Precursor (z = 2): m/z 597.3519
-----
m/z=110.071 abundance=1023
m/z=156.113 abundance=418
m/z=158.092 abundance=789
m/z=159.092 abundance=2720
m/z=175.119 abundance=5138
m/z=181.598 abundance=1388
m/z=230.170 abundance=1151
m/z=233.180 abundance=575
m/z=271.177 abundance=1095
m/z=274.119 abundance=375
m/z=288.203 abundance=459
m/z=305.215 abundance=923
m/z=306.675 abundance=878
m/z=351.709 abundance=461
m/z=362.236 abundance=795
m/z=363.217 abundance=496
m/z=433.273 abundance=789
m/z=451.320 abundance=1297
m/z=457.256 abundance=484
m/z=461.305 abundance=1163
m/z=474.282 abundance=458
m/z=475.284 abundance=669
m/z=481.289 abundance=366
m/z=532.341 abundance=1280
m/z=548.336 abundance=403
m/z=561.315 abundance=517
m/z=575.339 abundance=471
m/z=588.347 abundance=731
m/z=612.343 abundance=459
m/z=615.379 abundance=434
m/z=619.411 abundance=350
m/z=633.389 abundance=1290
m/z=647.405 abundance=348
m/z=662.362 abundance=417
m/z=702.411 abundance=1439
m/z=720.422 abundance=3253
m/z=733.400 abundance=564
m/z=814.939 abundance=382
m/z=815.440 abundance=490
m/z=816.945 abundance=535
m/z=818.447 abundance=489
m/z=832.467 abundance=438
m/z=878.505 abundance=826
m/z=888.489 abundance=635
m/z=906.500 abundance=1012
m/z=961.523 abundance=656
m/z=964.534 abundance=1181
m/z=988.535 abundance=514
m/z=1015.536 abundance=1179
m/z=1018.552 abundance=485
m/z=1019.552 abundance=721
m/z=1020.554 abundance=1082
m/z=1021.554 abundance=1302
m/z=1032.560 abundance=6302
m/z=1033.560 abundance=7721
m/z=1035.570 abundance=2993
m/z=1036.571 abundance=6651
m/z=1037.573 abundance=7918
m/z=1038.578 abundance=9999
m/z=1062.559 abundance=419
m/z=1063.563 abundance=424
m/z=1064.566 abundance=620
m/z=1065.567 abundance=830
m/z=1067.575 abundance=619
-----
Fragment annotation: 175.119 = y1 +R, 288.203 = y2 +L, 474.282 = y3 +W, 561.315 = y4 +S, 662.362 = y5 +T, 733.400 = y6 +A, 832.467 = y7 +V, 362.236 = b1 +[TMTpro]-G, 461.305 = b2 +V, 532.341 = b3 +A, 633.389 = b4 +T, 720.422 = b5 +S, 906.500 = b6 +W, 158.092 = y1-NH3, 271.177 = y2-NH3, 457.256 = y3-NH3, 815.440 = y7-NH3, 615.379 = b4-H2O, 702.411 = b5-H2O, 888.489 = b6-H2O, 878.505 = a6, 588.347 = precursor-H2O^2, 159.092 = immonium W, 305.215 = cleaved tag
Potential peptides:
1) [TMTpro]-GVATSWLR - near certain, 99%
Formula: C48[13C]7H89N13[15N]2O14 | Cleavages seen: 7 of 7 | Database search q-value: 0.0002 | Protein: NADPH--cytochrome P450 reductase (Por, P37040) | Location: 488-495 | Order taken from the database: none

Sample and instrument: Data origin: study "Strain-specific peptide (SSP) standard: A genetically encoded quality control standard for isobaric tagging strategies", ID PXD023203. Biological source: Mus musculus. Recorded for this sample: material: liver; mixed channels: liver from 8 mouse strains (129S1/SvImJ, A/J, C57BL/6J, CAST/EiJ, NOD/ShiLtJ, NZO/HlLtJ, PWK/PhJ, WSB/EiJ). The digestion used trypsin. Instrument and fragmentation method: Orbitrap Eclipse, HCD.